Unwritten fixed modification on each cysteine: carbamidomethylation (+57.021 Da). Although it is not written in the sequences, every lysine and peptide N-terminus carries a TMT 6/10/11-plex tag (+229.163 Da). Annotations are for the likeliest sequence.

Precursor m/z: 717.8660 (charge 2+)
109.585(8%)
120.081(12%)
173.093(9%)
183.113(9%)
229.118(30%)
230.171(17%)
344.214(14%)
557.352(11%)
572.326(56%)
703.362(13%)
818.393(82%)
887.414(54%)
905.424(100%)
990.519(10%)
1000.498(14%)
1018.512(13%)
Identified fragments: [(229.118, "y2-H2O+"), (230.171, "cleaved tag"), (344.214, "b1+"), (572.326, "b3+"), (703.362, "b4+"), (818.393, "b5+"), (887.414, "b6-H2O+"), (905.424, "b6+"), (990.519, "a7+"), (1000.498, "b7-H2O+"), (1018.512, "b7+")]
Proposed peptide: NLDMDSIVAEV
How sure: 99%
Monoisotopic mass: 1433.7275 Da | Error: -7.0 ppm | Observed mass: 1433.717 Da | Cleavage: one end was not made by the enzyme | Stretches of unproven order: L2-D3, V8-V11

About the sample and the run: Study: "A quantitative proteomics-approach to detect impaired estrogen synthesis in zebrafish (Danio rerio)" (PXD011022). Sample origin: Danio rerio. Sample details: material: liver; time: 21 days exposure. The protein sample was treated with trypsin for digestion. Instrument | Q Exactive.